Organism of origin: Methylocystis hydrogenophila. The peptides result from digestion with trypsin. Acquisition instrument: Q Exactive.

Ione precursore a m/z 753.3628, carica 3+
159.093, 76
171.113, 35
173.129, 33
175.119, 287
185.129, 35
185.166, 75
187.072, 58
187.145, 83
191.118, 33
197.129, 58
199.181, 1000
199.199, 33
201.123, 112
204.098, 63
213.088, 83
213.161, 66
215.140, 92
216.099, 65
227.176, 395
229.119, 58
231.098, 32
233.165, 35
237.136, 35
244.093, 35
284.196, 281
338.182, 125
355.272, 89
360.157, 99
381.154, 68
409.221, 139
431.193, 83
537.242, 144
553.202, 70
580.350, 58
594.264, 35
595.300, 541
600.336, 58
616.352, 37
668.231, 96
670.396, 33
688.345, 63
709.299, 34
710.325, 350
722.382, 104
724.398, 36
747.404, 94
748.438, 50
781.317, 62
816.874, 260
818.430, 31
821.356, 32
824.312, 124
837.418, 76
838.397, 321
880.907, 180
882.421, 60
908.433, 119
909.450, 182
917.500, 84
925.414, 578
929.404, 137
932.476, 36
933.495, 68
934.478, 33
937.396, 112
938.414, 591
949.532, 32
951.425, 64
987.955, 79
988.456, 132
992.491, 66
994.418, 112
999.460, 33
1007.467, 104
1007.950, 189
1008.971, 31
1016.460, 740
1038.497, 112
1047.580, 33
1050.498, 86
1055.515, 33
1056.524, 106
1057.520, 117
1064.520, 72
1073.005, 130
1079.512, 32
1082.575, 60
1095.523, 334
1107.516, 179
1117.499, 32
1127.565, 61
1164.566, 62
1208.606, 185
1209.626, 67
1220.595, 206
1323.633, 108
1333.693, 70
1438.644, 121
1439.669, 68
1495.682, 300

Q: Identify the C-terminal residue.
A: Arginine [R].

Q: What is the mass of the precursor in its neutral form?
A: Taking the proton mass 1.00728 off the m/z and then multiplying by 3 gives 2257.067 Da.

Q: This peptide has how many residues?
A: 21 residues in total.

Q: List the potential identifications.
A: LLGVDGAHGDDLGLSQDWAYR
Confidence: 0.99

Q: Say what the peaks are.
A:
199.181	a2
1016.460	y19++
938.414	y17++
925.414	y7
595.300	y4
227.176	b2
710.325	y5
1095.523	y9
838.397	y6
1495.682	y13
175.119	y1
284.196	b3
816.874	y14++
1220.595	b13
1007.950	y19-NH3++
1208.606	y10
880.907	y16++
409.221	y3
929.404	y17-H2O++
988.456	y18++ M+1
1073.005	y20++
338.182	y2
1438.644	y12
201.123	int(LS)
1038.497	y8
1323.633	y11
1007.467	y19-H2O++
1050.498	b11
987.955	y18++
159.093	imm(W)
1333.693	b14
381.154	int(DGAH)
216.099	int(SQ)
229.119	int(DL)
244.093	int(QD)
171.113	int(LG)
173.129	int(LS-CO)
821.356	y6-NH3